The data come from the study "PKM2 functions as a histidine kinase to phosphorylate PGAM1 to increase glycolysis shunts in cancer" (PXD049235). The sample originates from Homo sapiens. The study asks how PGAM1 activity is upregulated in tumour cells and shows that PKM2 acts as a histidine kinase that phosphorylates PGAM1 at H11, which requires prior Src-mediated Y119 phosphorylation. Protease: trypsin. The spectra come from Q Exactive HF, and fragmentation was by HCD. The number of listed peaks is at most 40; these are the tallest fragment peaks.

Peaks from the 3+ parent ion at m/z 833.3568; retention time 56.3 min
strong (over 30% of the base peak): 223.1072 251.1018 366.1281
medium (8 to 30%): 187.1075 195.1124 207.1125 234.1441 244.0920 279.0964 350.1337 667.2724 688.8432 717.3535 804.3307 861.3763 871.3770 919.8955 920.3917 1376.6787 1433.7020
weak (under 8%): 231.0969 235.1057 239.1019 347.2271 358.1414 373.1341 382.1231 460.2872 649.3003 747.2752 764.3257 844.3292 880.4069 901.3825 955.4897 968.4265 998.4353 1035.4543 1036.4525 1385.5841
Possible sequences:
1) SYDVPPPPMEPDHPFY(+79.97)SNISK isolated at M+1, toss-up
2) SYDVPPPPMEPDHPFY(+79.97)SN(+0.98)ISK, long shot
Either deamidation, or the instrument picked a heavier isotope.
Measured neutral mass: 2497.049 Da (M+1 peak)
Matched peaks (top candidate):
- 195.1124: int PP
- 223.1072: a2
- 234.1441: y2
- 251.1018: b2
- 279.0964: int YD
- 347.2271: y3
- 358.1414: int PME
- 366.1281: b3
- 649.3003: int PPPPME
- 667.2724: int PPMEPD
- 871.3770: y14++
- 919.8955: y15++
- 920.3917: y7-H2O
- 968.4265: y16++
- 1035.4543: y8
- 1036.4525: y8 isotope